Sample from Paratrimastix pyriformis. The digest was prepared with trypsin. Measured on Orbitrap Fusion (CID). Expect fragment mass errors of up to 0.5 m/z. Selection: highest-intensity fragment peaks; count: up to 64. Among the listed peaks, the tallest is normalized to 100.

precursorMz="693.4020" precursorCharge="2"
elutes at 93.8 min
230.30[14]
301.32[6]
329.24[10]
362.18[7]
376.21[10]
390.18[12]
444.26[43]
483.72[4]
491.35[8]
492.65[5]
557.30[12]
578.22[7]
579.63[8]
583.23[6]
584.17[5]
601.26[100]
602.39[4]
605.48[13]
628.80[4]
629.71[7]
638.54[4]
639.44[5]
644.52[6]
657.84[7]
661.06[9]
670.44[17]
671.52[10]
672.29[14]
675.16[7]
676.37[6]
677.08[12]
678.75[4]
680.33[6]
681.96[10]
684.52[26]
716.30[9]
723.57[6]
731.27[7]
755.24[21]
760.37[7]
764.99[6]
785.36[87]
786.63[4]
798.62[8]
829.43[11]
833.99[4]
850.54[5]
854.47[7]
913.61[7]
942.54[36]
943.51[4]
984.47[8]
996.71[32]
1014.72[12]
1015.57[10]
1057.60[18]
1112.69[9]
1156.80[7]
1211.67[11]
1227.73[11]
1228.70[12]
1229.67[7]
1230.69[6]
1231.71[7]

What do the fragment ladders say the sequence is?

The neutral mass is 1384.789 Da for the 2+ precursor at m/z 693.4020.

y ions read from the C-terminal end; the starting point is water plus a proton (19.018):
y? 601.26: +582.24 = an unresolved gap
y? 716.30: +115.04 = D
y? 829.43: +113.13 = L/I
y? 942.54: +113.11 = L/I
y? 1057.60: +115.06 = D
From the final y ion to the full peptide (MH+): 328.20 = V with the terminal +229.16

From the N-terminus, the b series, with one proton (1.007) as its origin:
b1 329.24: +328.23 = V with the terminal +229.16
b2 444.26: +115.02 = D
b3 557.30: +113.04 = L/I
b4 670.44: +113.14 = L/I
b5 785.36: +114.92 = D
b6 913.61: +128.25 = Q
b7 984.47: +70.86 = A
b8 1112.69: +128.22 = Q
b9 1211.67: +98.98 = V
Delta mass, final b ion to full peptide (MH+ minus water): 156.12 = R

The matching sequence is [+229.1629]-VDLIDQAQVR, which has a calculated mass of 1384.788 Da. The steps do not tell L from I, so the letters chosen there are not shown by the ladders.

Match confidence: near certain
Peak annotations:
  329.24 b1
  444.26 b2
  557.30 b3
  601.26 y5
  602.39 y5 iso1
  670.44 b4
  684.52 precursor-H2O 2+
  716.30 y6
  785.36 b5
  829.43 y7
  913.61 b6
  942.54 y8
  943.51 y8 iso1
  984.47 b7
  1057.60 y9
  1112.69 b8
  1211.67 b9